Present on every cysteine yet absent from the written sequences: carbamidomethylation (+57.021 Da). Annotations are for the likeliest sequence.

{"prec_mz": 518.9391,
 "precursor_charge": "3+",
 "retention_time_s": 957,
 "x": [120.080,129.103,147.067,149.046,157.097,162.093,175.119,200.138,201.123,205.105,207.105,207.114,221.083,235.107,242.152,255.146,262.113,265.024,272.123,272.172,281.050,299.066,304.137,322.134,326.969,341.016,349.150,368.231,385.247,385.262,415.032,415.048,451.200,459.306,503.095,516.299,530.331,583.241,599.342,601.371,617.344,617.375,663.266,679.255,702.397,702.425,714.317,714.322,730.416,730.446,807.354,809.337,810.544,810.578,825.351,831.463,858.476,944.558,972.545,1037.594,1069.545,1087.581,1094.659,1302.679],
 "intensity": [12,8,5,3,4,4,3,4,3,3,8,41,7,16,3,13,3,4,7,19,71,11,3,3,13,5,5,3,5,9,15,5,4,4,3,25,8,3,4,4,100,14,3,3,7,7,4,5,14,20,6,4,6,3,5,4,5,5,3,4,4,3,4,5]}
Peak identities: 175.119 y1, 272.172 y2, 385.262 y3, 516.299 y4, 617.344 y5, 730.416 y6, 858.476 y7, 972.545 y8, 235.107 b2, 322.134 b3, 583.241 b5, 825.351 b7, 255.146 y2-NH3, 368.231 y3-NH3, 599.342 y5-H2O, 1069.545 y9-NH3, 1302.679 y11-H2O, 451.200 b4-H2O, 807.354 b7-H2O, 207.114 a2, 242.152 int QL, 349.150 int SFN, 120.080 imm. F
Best match: SFSFNNQLTMIPR
Match confidence: 0.90
Molecular formula: C69H107N19O20S
Calculated mass: 1553.7660 Da
Share of listed intensity explained: 50%

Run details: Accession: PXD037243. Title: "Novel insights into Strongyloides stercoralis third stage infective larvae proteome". This sample is of Strongyloides stercoralis origin. Sample details: material: infective third-stage larvae (iL3); time: 3 days agar plate culture; extract: RapiGest SF in TEAB lysate, tryptic digest. Peptides were generated by digestion with trypsin. The mass spectrometer used for acquisition was TripleTOF 5600.